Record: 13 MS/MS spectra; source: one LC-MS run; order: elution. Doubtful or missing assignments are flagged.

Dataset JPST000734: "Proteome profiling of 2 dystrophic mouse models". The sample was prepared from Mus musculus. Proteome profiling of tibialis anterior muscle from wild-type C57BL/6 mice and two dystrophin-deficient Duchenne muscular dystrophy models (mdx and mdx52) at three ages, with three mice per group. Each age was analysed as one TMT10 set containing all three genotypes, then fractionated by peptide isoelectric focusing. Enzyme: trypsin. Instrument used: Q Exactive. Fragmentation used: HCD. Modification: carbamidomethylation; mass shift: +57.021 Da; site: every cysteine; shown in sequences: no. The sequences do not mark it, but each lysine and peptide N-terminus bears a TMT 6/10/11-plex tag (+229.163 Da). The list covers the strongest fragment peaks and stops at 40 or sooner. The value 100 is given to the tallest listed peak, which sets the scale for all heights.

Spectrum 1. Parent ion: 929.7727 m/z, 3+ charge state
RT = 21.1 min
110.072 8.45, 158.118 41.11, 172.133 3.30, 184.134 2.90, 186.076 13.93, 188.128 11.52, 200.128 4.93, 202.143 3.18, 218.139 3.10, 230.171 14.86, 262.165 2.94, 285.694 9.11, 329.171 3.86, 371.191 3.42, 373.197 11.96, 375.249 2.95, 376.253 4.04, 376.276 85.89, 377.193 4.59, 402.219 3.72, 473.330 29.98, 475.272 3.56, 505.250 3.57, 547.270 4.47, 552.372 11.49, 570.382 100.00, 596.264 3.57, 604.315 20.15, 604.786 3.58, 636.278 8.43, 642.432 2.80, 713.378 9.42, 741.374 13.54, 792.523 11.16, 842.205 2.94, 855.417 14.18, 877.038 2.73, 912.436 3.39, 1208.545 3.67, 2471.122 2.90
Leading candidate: TGSEHNGPM[Oxidation]DGQSGSETSPDPPK isolated at M+1, probability 0.90
Modified residues: oxidation on M9
Protein: Heat shock 70 kDa protein 4L (Hspa4l, P48722)
Protein positions: 802-824
Neutral mass: 2786.296 Da (M+1 peak)
Residues the ladder does not order: T1-S3, M9-D10, G11-D20
Interpreted peaks:
110.072  imm. H
230.171  tag ion
285.694  y3++
371.191  b5++
376.276  y1
473.330  y2
475.272  b3
505.250  b8++
552.372  y3-H2O
570.382  y3
604.315  b4
636.278  b10++
713.378  a5
741.374  b5
855.417  b6
912.436  b7

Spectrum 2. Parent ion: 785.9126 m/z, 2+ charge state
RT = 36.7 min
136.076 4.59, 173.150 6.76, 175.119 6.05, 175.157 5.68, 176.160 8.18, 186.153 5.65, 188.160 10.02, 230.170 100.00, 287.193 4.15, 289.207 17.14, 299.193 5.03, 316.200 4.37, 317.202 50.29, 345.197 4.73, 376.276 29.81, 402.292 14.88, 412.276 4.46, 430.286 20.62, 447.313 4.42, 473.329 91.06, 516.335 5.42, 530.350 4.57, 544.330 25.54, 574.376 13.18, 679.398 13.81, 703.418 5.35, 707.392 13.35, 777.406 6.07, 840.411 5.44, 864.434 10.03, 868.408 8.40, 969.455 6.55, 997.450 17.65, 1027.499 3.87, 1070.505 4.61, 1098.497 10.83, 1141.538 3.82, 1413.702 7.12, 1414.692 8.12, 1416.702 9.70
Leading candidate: no peptide assigned
Neutral mass: 1569.811 Da

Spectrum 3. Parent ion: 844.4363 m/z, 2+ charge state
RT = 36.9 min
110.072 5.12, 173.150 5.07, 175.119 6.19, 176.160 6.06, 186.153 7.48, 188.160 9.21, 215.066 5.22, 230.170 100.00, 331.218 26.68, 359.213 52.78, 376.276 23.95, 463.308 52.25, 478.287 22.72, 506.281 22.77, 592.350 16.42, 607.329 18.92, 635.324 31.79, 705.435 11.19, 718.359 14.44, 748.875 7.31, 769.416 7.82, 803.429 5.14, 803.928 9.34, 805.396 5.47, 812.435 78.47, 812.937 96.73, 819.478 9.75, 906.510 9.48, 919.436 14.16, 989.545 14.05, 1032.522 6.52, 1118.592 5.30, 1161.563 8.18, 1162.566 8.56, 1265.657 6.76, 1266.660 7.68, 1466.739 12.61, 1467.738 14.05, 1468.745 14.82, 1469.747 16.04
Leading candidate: EFEM[Oxidation]SNLQ[Deamidated]SK, probability 0.99
Modified residues: oxidation on M4 and deamidation on Q8
Mass error: +2.4 ppm
Neutral mass: 1686.858 Da
Residues the ladder does not order: none
Interpreted peaks:
230.170  tag ion
331.218  a1
359.213  b1
376.276  y1
463.308  y2
478.287  a2
506.281  b2
592.350  y3
607.329  a3
635.324  b3
705.435  y4
718.359  b4-CH4SO
805.396  b5-CH4SO
812.435  p-CH4SO++
812.937  p-CH4SO++ isotope
819.478  y5
906.510  y6
919.436  b6-CH4SO
989.545  y7-CH4SO
1032.522  b7-CH4SO
1118.592  y8-CH4SO
1161.563  b8-CH4SO
1162.566  b8-CH4SO isotope
1265.657  y9-CH4SO
1266.660  y9-CH4SO isotope

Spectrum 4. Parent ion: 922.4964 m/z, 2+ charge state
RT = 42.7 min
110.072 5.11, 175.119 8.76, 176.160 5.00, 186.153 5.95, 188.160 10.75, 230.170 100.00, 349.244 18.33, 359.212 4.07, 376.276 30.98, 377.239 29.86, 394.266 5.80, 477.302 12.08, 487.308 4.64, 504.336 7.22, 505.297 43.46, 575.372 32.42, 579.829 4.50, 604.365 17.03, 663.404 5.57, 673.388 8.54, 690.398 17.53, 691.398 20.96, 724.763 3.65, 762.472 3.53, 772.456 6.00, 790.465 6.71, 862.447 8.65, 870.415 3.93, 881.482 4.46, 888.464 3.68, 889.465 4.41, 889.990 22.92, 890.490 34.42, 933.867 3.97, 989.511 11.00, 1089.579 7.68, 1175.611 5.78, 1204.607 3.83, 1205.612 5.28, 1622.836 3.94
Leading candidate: FQVSVTM[Oxidation]DDAQK isolated at M+1, probability 0.90
Modified residues: oxidation on M7
Protein: Serine/threonine-protein kinase WNK1 (Wnk1, P83741)
Protein positions: 1855-1866
Neutral mass: 1842.978 Da (M+1 peak)
Residues the ladder does not order: T6-D8
Interpreted peaks:
230.170  tag ion
349.244  a1
376.276  y1
377.239  b1
477.302  a2
487.308  y2-NH3
504.336  y2
505.297  b2
575.372  y3
604.365  b3
663.404  a4
673.388  b4-H2O
690.398  y4
691.398  b4
762.472  a5
772.456  b5-H2O
790.465  b5
888.464  y6-CH4SO
889.465  y6-CH4SO isotope
889.990  p-CH4SO++
890.490  p-CH4SO++ isotope
989.511  y7-CH4SO
1089.579  b8-CH4SO
1175.611  y9-CH4SO
1204.607  b9-CH4SO
1205.612  b9-CH4SO isotope

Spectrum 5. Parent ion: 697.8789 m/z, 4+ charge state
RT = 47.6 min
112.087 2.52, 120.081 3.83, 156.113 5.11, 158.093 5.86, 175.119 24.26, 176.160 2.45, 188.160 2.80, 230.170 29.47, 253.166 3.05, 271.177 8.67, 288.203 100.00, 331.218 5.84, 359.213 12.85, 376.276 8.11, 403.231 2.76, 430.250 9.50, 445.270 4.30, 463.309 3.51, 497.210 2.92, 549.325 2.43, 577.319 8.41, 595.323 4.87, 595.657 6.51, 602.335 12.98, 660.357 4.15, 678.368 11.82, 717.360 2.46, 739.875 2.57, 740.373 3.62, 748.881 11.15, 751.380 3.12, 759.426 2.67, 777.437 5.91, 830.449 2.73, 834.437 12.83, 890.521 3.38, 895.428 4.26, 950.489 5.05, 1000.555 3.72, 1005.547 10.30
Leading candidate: EAFTVIDQN[Ammonia-loss]RDGIIDKEDLR, probability 0.50; alternatively EAFTVIDQ[Ammonia-loss]NRDGIIDKEDLR, probability 0.25; alternatively something else, probability 0.25
These differ only in where the modification sits.
Neutral mass: 2787.486 Da
Interpreted peaks, taking the likeliest candidate:
112.087  imm. R-NH3
120.081  imm. F
158.093  y1-NH3
175.119  y1
230.170  tag ion
271.177  y2-NH3
288.203  y2
331.218  a1
359.213  b1
403.231  y3
430.250  b2
445.270  y5++
497.210  int. DQN[Ammonia-loss]R
549.325  a3
577.319  b3
595.323  y13+++
595.657  y13+++ isotope
602.335  int. DKE
660.357  b4-H2O
678.368  b4
717.360  int. DKED
751.380  b11++
759.426  b5-H2O
777.437  b5
834.437  b18+++
890.521  b6
950.489  b15++
1005.547  b7

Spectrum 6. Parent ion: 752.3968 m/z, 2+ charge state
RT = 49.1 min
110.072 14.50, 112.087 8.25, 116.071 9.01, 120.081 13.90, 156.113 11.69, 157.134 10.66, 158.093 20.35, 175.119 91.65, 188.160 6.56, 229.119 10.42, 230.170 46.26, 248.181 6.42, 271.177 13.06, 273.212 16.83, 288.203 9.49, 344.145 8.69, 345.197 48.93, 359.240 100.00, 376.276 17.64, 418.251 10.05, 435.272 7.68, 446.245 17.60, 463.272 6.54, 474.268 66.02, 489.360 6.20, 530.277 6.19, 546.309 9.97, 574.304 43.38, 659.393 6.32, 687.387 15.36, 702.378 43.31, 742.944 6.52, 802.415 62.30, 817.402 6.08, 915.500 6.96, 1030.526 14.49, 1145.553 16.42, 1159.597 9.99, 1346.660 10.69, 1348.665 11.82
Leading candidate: not identified
Neutral mass: 1502.779 Da

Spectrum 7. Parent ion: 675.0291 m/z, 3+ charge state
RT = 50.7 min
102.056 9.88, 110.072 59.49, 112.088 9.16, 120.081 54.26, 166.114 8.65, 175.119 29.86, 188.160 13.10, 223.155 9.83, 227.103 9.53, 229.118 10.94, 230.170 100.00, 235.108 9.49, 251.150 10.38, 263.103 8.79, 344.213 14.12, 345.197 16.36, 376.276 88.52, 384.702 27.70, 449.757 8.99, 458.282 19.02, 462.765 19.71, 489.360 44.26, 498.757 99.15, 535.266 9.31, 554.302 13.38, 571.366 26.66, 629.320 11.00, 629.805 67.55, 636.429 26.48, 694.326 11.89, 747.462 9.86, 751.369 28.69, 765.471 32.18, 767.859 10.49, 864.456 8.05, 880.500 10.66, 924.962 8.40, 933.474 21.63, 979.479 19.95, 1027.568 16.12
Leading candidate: NND[Dehydrated]GRIDFDEFLK, probability 0.85; alternatively something else, probability 0.15
Modified residues: dehydration on D3
Mass error: +3.9 ppm
Protein: Troponin C, skeletal muscle (Tnnc2, P20801)
Protein positions: 142-154
Neutral mass: 2022.065 Da
Residues the ladder does not order: N2-R5, I6-D7
Interpreted peaks:
102.056  imm. E
112.088  imm. R-NH3
120.081  imm. F
229.118  int. ID
230.170  tag ion
235.108  int. DF-CO
263.103  int. DF
344.213  b1
376.276  y1
384.702  b5++
489.360  y2
498.757  b7++
629.805  b9++
636.429  y3
694.326  b10++
747.462  y4-H2O
751.369  b5-NH3
765.471  y4
767.859  b11++
864.456  b6-NH3
880.500  y5
979.479  b7-NH3
1027.568  y6

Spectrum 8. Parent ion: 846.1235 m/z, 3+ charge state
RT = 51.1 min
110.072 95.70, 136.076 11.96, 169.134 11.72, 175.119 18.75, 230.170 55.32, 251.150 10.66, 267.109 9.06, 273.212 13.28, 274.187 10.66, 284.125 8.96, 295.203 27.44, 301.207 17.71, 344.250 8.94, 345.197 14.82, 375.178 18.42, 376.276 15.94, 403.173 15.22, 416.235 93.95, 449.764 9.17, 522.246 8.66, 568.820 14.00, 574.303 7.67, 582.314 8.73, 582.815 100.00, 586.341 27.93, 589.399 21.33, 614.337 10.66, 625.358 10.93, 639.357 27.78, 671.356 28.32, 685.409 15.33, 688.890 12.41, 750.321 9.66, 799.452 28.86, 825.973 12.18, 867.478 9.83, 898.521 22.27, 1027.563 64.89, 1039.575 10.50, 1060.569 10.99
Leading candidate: ADPTGPVEGTVIESFTDKGR isolated at M+2, probability 0.90
Modified residues: only the fixed ones
Protein: Translation initiation factor IF-2, mitochondrial (Mtif2, Q91YJ5)
Protein positions: 349-368
Neutral mass: 2535.349 Da (M+2 peak)
Residues the ladder does not order: P3-T4, P6-V7, E8-E13, S14-D17, K18-G19
Interpreted peaks:
175.119  y1
230.170  tag ion
273.212  a1
295.203  y3++
301.207  b1
416.235  b2
586.341  a4
589.399  y3
614.337  b4
671.356  b5
867.478  b7
1039.575  y7

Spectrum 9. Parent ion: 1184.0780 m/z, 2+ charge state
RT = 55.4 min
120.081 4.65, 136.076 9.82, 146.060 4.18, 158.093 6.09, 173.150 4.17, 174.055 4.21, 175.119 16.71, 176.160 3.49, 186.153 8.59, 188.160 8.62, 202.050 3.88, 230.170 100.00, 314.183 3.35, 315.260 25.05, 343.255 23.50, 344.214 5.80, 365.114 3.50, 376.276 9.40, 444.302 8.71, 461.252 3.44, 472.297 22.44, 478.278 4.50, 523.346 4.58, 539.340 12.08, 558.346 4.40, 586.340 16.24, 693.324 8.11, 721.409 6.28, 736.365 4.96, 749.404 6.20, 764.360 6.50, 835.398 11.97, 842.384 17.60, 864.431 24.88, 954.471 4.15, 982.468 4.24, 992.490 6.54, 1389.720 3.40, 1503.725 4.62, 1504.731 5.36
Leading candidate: IENYDQSTQVTW[Dioxidation]YFGVR, probability 0.80; alternatively something else, probability 0.20
Neutral mass: 2366.141 Da
Interpreted peaks:
120.081  imm. F
136.076  imm. Y
158.093  y1-NH3
175.119  y1
230.170  tag ion
314.183  y3-NH3
315.260  a1
343.255  b1
444.302  a2
461.252  y4-NH3
472.297  b2
478.278  y4
558.346  a3
586.340  b3
721.409  a4
749.404  b4
842.384  y6-NH3
864.431  b5
992.490  b6
1503.725  y12
1504.731  y12 isotope

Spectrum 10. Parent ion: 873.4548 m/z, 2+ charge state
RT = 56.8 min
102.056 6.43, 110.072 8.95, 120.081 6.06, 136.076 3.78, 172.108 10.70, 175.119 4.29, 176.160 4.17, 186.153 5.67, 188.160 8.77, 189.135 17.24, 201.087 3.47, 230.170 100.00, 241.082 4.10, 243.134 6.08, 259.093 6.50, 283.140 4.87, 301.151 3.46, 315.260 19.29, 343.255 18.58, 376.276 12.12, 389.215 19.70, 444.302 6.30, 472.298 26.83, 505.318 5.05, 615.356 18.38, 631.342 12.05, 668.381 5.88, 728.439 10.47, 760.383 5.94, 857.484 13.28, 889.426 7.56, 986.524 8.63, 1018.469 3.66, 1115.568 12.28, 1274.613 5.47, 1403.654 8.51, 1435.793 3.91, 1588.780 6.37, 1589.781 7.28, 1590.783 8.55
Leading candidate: IEE[Methyl]LEEEIEAE[Methyl]R, probability 0.40; alternatively IEE[Methyl]LEEELEAE[Methyl]R, probability 0.40; alternatively IEE[Methyl]LEEEIEAER[Methyl], probability 0.10
Neutral mass: 1744.895 Da
Interpreted peaks, taking the likeliest candidate:
102.056  imm. E
175.119  y1
201.087  int. EA
230.170  tag ion
241.082  int. EE-H2O
243.134  int. LE
259.093  int. EE
301.151  y2-NH3
315.260  a1
343.255  b1
389.215  y3
444.302  a2
472.298  b2
615.356  b3
631.342  y5
728.439  b4
760.383  y6
857.484  b5
889.426  y7
986.524  b6
1018.469  y8
1115.568  b7
1274.613  y10
1403.654  y11

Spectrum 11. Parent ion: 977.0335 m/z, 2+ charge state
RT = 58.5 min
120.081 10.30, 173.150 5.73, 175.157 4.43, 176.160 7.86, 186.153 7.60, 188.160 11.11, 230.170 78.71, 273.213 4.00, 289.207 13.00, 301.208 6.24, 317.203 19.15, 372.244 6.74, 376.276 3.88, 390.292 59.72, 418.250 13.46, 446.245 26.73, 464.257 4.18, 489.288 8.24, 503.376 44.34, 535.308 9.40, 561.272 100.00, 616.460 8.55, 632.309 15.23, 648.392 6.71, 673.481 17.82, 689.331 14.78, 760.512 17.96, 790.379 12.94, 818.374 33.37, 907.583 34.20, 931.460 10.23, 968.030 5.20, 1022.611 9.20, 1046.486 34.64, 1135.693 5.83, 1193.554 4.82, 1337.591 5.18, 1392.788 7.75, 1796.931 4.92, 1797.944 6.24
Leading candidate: unidentified
Neutral mass: 1952.052 Da

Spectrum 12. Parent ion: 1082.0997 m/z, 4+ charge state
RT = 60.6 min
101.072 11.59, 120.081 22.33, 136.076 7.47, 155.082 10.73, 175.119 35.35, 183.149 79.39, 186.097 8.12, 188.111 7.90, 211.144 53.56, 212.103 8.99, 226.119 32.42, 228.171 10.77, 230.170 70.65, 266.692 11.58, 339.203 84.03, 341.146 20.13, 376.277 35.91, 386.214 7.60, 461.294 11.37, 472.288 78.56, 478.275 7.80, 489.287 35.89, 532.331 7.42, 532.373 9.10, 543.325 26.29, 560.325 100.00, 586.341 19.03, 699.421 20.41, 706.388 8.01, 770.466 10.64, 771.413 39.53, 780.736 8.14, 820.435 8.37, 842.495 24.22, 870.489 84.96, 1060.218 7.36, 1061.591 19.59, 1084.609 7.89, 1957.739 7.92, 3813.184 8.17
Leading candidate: TSAAPGGVPLQPQDLEFTKLPN[Deamidated]GLVIASLENYAPLSR isolated at M+2, probability 0.75; alternatively something else, probability 0.25
Neutral mass: 4324.370 Da (M+2 peak)
Interpreted peaks:
101.072  imm. Q
120.081  imm. F
136.076  imm. Y
155.082  int. PG
175.119  y1
183.149  int. PL-CO
211.144  int. PL
212.103  int. PGG
226.119  int. QP
230.170  tag ion
339.203  int. PLQ
341.146  int. PQD
461.294  a3
472.288  y4
489.287  b3
532.331  a4
543.325  y5
560.325  b4
706.388  y6
771.413  b7
820.435  y7
842.495  a8
870.489  b8

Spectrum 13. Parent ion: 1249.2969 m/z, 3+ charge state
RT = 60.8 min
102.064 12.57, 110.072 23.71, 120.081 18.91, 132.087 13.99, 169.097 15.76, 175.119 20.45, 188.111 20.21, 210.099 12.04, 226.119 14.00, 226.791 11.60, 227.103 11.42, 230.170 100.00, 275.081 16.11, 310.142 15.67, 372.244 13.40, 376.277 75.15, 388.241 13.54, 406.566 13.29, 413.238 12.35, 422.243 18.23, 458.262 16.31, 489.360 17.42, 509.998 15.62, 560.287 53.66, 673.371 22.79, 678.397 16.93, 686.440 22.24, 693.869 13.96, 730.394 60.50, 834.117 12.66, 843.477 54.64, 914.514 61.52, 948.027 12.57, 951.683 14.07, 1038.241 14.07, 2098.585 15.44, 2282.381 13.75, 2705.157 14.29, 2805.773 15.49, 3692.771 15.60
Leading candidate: SAGDLGIAVCNVPAASVEETADSTLCHILNLYR, probability 0.90
Modified residues: only the fixed ones
Mass error: +0.9 ppm
Protein: C-terminal-binding protein 1 (Ctbp1, O88712)
Protein positions: 109-141
Neutral mass: 3744.869 Da
Residues the ladder does not order: S1-A2, G3-D4, V9-I28, L29-Y32
Interpreted peaks:
110.072  imm. H
175.119  y1
230.170  tag ion
388.241  b2
560.287  b4
673.371  b5
678.397  y5
730.394  b6
843.477  b7
914.514  b8